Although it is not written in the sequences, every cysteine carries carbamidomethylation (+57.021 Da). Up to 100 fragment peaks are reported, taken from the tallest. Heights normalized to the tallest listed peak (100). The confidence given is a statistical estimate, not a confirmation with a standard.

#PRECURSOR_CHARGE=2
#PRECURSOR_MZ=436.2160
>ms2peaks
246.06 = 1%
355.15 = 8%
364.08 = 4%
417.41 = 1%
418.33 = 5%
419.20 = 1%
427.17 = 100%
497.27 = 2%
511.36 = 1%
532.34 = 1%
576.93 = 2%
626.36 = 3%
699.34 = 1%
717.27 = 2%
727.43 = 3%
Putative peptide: SGTEDVQK(+8)
Assignment confidence: 0.99
Mods: a heavy SILAC label on K8 | Chemical formula: C28[13C]6H58N8[15N]2O16 | Calculated monoisotopic mass: 870.4174 Da | Precursor error: +0.0 ppm | Matched intensity: 91% | Neutral mass: 870.417 Da | Residues whose order the peaks leave open: S1-G2, D5-Q7
Peaks accounted for: 246.06 [b3]; 355.15 [y6-H2O^2]; 364.08 [y6^2]; 427.17 [precursor-H2O^2]; 497.27 [y4]; 626.36 [y5]; 717.27 [b7]; 727.43 [y6]

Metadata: In terms of species, the sample is from Staphylococcus aureus subsp. aureus str. Newman. The sample: strain: Newman; material: cells; medium: chemically defined medium without methionine; treatment: methionine addition after methionine deprivation; dose: 10 mM methionine. Digestion: trypsin. Fragment tolerance: 0.5 m/z.